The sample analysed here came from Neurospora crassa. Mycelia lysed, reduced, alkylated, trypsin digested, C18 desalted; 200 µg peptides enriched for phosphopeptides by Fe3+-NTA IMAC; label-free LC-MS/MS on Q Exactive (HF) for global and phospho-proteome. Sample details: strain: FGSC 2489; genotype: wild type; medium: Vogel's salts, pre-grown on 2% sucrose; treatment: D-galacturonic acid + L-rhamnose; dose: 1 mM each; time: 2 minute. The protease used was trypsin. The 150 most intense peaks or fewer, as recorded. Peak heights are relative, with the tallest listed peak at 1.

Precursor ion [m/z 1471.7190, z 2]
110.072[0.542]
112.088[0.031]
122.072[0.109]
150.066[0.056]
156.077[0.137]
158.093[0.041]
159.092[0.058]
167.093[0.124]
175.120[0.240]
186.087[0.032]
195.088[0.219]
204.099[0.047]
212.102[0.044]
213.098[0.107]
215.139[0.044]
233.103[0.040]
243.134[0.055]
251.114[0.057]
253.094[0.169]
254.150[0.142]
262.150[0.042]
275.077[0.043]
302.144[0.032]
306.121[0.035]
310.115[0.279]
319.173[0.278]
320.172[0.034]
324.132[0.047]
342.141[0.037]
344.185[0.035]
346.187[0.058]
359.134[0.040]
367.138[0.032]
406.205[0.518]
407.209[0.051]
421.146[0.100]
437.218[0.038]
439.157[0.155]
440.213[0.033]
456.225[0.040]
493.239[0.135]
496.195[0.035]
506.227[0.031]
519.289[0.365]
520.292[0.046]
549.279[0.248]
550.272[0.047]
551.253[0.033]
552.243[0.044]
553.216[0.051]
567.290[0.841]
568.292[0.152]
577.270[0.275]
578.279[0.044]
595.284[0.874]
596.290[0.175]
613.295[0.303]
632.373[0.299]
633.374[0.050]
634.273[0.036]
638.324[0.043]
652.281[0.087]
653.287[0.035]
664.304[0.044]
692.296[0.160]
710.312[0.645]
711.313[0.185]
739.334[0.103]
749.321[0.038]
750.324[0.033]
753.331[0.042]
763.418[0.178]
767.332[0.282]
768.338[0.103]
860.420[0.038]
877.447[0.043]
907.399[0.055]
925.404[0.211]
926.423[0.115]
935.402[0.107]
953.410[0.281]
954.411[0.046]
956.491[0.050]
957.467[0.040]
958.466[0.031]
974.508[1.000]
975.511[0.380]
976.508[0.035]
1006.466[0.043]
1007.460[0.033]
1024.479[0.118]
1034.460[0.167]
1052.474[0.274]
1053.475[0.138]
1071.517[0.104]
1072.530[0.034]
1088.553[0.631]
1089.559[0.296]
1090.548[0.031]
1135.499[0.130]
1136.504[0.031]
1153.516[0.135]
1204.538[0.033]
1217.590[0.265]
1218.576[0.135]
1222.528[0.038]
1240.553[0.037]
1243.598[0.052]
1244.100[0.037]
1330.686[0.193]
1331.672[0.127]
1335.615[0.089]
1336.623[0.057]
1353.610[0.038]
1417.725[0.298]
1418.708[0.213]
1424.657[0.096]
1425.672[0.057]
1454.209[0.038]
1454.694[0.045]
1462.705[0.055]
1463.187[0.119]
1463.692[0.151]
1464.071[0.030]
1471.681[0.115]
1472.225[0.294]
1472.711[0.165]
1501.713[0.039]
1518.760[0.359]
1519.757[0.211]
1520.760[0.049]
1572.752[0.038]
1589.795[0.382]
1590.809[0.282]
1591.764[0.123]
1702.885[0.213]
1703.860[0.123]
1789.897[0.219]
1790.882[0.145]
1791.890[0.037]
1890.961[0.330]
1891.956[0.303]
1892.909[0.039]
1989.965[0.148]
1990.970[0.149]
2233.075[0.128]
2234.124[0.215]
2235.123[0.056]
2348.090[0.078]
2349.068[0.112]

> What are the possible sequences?
GTLEGHN(deam)GWVTSLATSLENPNMLLSGSR
Confidence: 0.99

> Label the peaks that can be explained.
974.508 y9
595.284 b6
567.290 a6
710.312 b7
1088.553 y10
110.072 immonium H
406.205 y4
1589.795 y15
975.511 y9 isotope
519.289 y5
1518.760 y14
1890.961 y18
1891.956 y18 isotope
632.373 y6
1417.725 y13
1089.559 y10 isotope
1590.809 y15 isotope
767.332 b8
953.410 b9
310.115 GHN(deam) internal
319.173 y3
577.270 b6-18
1052.474 b10
1217.590 y11
175.120 y1
195.088 GH internal
1789.897 y17
1702.885 y16
1519.757 y14 isotope
1330.686 y12
711.313 b7 isotope
763.418 y7
596.290 b6 isotope
253.094 HN(deam) internal
1034.460 b10-18
692.296 b7-18
439.157 EGHN(deam) internal
568.292 a6 isotope
1463.692 p-17^2 isotope
254.150 b3-18
1053.475 b10 isotope
1153.516 b11
167.093 GH-28 internal
1463.187 p-17^2
1024.479 b20-18^2
935.402 b9-18
1071.517 y10-17
739.334 a8
768.338 b8 isotope
1335.615 b13-18
159.092 immonium W
1336.623 b13-18 isotope
1462.705 p-18^2
243.134 LE internal
407.209 y4 isotope
956.491 y9-18
633.374 y6 isotope
1520.760 y14 2nd isotope
324.132 EGH internal
954.411 b9 isotope
520.292 y5 isotope
215.139 TL internal
212.102 NP internal
578.279 b6-18 isotope
877.447 y8
262.150 y2
158.093 y1-17
359.134 N(deam)GW internal
456.225 PNML internal
1501.713 y14-17
437.218 LEGH internal
749.321 b8-18
860.420 y8-17
1572.752 y15-17
1240.553 b12
306.121 EGH-18 internal
976.508 y9 2nd isotope
496.195 HN(deam)GW internal
750.324 b8-18 isotope
440.213 b5-18
367.138 GHN(deam)G internal
302.144 y3-17
112.088 immonium R-17

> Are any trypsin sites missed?
Missed sites: 0.

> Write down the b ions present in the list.
b6, b7, b8, b9, b10, b11 and b12.